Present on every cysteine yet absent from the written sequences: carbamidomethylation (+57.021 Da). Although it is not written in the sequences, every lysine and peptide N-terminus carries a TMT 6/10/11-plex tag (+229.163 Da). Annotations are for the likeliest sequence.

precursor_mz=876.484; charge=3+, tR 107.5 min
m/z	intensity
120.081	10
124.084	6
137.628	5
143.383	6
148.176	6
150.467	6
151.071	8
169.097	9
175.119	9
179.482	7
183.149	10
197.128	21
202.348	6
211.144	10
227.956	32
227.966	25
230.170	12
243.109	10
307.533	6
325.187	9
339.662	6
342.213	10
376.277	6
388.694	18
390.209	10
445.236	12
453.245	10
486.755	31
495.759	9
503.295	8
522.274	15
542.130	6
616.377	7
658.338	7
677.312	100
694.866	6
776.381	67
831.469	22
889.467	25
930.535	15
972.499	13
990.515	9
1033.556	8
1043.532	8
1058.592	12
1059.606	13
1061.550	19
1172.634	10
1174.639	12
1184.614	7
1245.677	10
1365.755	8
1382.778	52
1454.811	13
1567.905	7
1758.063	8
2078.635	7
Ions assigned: int(AP) 169.097; y1 175.119; int(PL-CO) 183.149; int(PL) 211.144; tag ion 230.170; int(NQ) 243.109; int(PLN) 325.187; y3 390.209; int(PLNQ) 453.245; y4 503.295; y5 616.377; b4 677.312; b5 776.381; y7 831.469; b6 889.467; y8 930.535; b7-H2O 972.499; b7 990.515; a8 1033.556; b8-H2O 1043.532; y9 1058.592; b8 1061.550; y10 1172.634; b9 1174.639; b10 1245.677; y12-NH3 1365.755; y12 1382.778
Potential peptides:
1. MSNDVLTALAPLNQVSQLLQSR (99%)
Mods: only the fixed ones; Molecular formula: C110[13C]4H196N31[15N]O36S; Monoisotopic mass: 2626.4315 Da; Share of listed intensity explained: 60%; Backbone bonds with an ion: 15 of 21; Neutral mass: 2626.430 Da

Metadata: This sample is of Drosophila melanogaster origin. The sample: material: embryos; time: 18-24 h after egg laying; extract: anti-HA immunoprecipitation; mixed conditions: BRWD3-HA IP and Oregon-R control IP, 3 replicates each. Proteins were cut into peptides with trypsin. Instrument and fragmentation method: Orbitrap Fusion, HCD.